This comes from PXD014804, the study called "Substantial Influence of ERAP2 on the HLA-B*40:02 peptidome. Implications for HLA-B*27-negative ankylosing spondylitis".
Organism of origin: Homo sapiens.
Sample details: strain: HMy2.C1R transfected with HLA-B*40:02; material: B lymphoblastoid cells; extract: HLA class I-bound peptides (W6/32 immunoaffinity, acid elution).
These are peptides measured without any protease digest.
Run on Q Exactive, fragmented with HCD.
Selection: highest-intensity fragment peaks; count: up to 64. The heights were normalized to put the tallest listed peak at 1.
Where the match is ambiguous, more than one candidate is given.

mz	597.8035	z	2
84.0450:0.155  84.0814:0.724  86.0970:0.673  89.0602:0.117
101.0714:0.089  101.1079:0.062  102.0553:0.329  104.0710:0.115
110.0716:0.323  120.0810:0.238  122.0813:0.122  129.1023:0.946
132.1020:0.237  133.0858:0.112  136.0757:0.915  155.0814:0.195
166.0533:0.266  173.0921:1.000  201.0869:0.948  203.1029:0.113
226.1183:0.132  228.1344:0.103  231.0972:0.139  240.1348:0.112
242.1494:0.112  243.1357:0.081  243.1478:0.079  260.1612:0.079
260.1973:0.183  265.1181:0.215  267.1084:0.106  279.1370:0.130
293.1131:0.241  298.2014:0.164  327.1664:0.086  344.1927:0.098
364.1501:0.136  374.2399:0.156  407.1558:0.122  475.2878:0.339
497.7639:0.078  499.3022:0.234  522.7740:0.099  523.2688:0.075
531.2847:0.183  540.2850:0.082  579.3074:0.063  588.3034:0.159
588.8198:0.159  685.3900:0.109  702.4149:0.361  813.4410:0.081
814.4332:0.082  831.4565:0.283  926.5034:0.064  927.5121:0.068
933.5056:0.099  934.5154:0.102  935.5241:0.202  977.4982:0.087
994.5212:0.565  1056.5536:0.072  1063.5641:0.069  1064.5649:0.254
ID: AEYENLTNKL
Chance of being right: 0.99
Molecular formula: C52H83N13O19 | Bond coverage: 7 of 9 | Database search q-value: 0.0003 | Protein: Ninein (NIN, Q8N4C6) | Residues: 495-504 | Neutral mass: 1193.592 Da
Fragment annotation:
84.05,immonium E-18
84.08,immonium K-17
86.10,immonium L/I
101.11,immonium K
102.06,immonium E
132.10,y1
136.08,immonium Y
173.09,a2
201.09,b2
228.13,internal-NL
260.20,y2
265.12,internal-EY-28
293.11,internal-EY
344.19,internal-TNK
364.15,b3
374.24,y3
407.16,internal-YEN
475.29,y4
497.76,y8(2+)
685.39,y6-17
702.41,y6
813.44,y7-18
814.43,y7-17
831.46,y7
977.50,y8-17
994.52,y8